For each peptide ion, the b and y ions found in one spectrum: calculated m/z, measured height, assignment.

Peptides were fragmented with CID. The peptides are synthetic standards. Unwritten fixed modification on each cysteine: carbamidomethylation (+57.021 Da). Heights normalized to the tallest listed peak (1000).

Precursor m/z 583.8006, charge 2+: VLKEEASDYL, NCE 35
- 213.160:120 b2
- 295.165:340 y2
- 300.174:40 b5^2
- 341.255:30 b3
- 379.208:20 b7^2
- 410.192:120 y3
- 436.722:110 b8^2
- 470.297:120 b4
- 497.224:180 y4
- 518.253:1000 b9^2
- 534.266:100 y9^2
- 568.261:300 y5
- 599.340:130 b5
- 670.377:290 b6
- 697.304:150 y6
- 757.409:230 b7
- 826.346:120 y7
- 872.436:470 b8
- 954.441:500 y8
- 1035.499:360 b9
- 1067.526:70 y9

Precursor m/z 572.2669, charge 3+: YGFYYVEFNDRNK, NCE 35
- 221.092:70 b2
- 323.667:40 y5^2
- 368.160:60 b3
- 397.201:50 y6^2
- 417.257:20 y3
- 461.723:30 y7^2
- 511.257:90 y8^2
- 531.224:20 b4
- 532.284:10 y4
- 592.788:180 y9^2
- 674.320:350 y10^2
- 694.287:10 b5
- 747.854:1000 y11^2
- 776.365:820 y12^2
- 793.395:20 y6
- 922.438:10 y7

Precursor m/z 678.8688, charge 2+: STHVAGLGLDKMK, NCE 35
- 278.153:89 y2
- 326.146:329 b3
- 362.193:13 b8^2
- 402.736:13 y7^2
- 406.248:190 y3
- 425.214:342 b4
- 466.765:13 y9^2
- 476.248:25 b10^2
- 496.251:266 b5
- 516.299:38 y10^2
- 521.275:76 y4
- 540.296:89 b11^2
- 553.273:114 b6
- 584.829:912 y11^2
- 605.816:177 b12^2
- 634.359:114 y5
- 635.353:177 y12^2
- 666.357:228 b7
- 691.381:279 y6
- 723.378:63 b8
- 804.465:114 y7
- 836.462:76 b9
- 861.486:532 y8
- 932.523:1000 y9
- 951.489:367 b10
- 1031.592:342 y10
- 1079.584:89 b11
- 1168.651:13 y11
- 1210.625:89 b12